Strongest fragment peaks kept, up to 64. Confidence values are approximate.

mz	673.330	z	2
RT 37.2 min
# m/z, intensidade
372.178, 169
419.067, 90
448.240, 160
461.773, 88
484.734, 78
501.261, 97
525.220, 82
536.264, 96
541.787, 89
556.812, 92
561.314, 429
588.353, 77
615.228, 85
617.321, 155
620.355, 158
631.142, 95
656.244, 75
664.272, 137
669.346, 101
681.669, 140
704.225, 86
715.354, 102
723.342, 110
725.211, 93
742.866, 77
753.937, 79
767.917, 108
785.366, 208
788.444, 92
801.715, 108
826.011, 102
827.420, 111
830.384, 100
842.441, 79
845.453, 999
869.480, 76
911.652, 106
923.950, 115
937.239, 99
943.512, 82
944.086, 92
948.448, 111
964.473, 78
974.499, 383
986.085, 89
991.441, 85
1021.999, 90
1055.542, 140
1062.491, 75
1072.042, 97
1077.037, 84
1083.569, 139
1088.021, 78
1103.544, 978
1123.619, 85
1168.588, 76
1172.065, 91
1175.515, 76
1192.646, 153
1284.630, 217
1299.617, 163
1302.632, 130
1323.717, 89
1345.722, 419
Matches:
- LEEEGNLLRSW (confidence 99%)
Share of listed intensity explained: 36%; Backbone bonds with an ion: 6 of 10; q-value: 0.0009; Protein match: WD repeat- and FYVE domain-containing protein 4 (WDFY4, Q6ZS81); Stretches of unproven order: L1-E2, N6-L7, R9-W11
Peaks accounted for:
845.453: y7
1103.544: y9
561.314: y4
974.499: y8
785.366: b7
372.178: b3
448.240: y3
788.444: y6

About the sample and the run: The sample was prepared from Homo sapiens. Measurement was carried out with no protease digestion. Which instrument? Bruker Daltonics timsTOF series.